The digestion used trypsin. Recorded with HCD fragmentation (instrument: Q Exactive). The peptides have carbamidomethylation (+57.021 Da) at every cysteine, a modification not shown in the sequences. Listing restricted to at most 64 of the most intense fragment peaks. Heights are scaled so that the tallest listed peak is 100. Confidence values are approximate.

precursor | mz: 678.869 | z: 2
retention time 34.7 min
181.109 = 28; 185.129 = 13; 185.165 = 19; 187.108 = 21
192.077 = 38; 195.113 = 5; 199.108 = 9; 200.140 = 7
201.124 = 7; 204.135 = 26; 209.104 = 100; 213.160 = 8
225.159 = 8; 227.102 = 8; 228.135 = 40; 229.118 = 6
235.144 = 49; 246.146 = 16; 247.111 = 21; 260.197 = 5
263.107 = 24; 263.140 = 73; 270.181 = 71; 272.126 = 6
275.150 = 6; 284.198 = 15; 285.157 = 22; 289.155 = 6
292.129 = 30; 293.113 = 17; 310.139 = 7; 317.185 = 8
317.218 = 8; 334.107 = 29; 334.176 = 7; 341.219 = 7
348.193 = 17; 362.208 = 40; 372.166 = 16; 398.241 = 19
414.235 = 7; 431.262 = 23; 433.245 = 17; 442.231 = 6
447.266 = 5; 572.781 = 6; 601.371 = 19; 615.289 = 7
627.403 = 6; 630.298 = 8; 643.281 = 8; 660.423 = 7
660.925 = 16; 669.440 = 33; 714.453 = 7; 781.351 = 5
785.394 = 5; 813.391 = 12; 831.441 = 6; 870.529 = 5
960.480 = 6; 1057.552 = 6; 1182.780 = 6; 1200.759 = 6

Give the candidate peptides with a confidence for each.
AHYDGVLGINIGK (confident)

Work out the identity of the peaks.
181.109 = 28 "a2"; 185.129 = 13 "?"; 185.165 = 19 "?"; 187.108 = 21 "y2-NH3"
192.077 = 38 "?"; 195.113 = 5 "?"; 199.108 = 9 "?"; 200.140 = 7 "?"
201.124 = 7 "?"; 204.135 = 26 "y2"; 209.104 = 100 "b2"; 213.160 = 8 "?"
225.159 = 8 "?"; 227.102 = 8 "?"; 228.135 = 40 "?"; 229.118 = 6 "?"
235.144 = 49 "?"; 246.146 = 16 "?"; 247.111 = 21 "?"; 260.197 = 5 "?"
263.107 = 24 "?"; 263.140 = 73 "?"; 270.181 = 71 "internal-GVL"; 272.126 = 6 "internal-DGV"
275.150 = 6 "?"; 284.198 = 15 "internal-LGI"; 285.157 = 22 "internal-GIN"; 289.155 = 6 "?"
292.129 = 30 "?"; 293.113 = 17 "?"; 310.139 = 7 "?"; 317.185 = 8 "?"
317.218 = 8 "y3"; 334.107 = 29 "?"; 334.176 = 7 "?"; 341.219 = 7 "internal-INI"
348.193 = 17 "?"; 362.208 = 40 "?"; 372.166 = 16 "b3"; 398.241 = 19 "internal-LGIN"
414.235 = 7 "y4-NH3"; 431.262 = 23 "y4"; 433.245 = 17 "?"; 442.231 = 6 "?"
447.266 = 5 "?"; 572.781 = 6 "?"; 601.371 = 19 "y6"; 615.289 = 7 "a6"
627.403 = 6 "?"; 630.298 = 8 "?"; 643.281 = 8 "b6"; 660.423 = 7 "?"
660.925 = 16 "?"; 669.440 = 33 "?"; 714.453 = 7 "y7"; 781.351 = 5 "?"
785.394 = 5 "a8"; 813.391 = 12 "b8"; 831.441 = 6 "?"; 870.529 = 5 "?"
960.480 = 6 "?"; 1057.552 = 6 "?"; 1182.780 = 6 "?"; 1200.759 = 6 "?"